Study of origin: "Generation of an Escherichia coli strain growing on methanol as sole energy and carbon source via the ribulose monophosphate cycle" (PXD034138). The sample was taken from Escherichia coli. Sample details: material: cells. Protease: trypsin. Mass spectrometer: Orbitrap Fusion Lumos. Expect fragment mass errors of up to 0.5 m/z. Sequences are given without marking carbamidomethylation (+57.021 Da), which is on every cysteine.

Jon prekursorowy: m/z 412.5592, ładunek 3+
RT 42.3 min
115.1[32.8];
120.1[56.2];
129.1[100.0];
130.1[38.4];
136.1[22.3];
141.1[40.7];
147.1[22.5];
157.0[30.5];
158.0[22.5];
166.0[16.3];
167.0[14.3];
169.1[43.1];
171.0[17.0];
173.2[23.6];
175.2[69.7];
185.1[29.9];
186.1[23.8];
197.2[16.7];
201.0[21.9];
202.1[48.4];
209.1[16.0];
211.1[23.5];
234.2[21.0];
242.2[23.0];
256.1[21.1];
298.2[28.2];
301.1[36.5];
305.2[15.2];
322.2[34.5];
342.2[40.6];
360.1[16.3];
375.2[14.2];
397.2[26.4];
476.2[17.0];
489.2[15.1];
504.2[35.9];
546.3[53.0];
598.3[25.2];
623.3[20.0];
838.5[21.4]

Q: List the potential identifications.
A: SNVPAELKYSK
Probability: 99%

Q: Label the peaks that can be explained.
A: 147.1 (y1) | 234.2 (y2) | 397.2 (y3) | 838.5 (y7) | 202.1 (b2) | 301.1 (b3) | 598.3 (b6) | 129.1 (y1-H2O) | 375.2 (y6-H2O 2+) | 185.1 (b2-NH3) | 136.1 (imm. Y)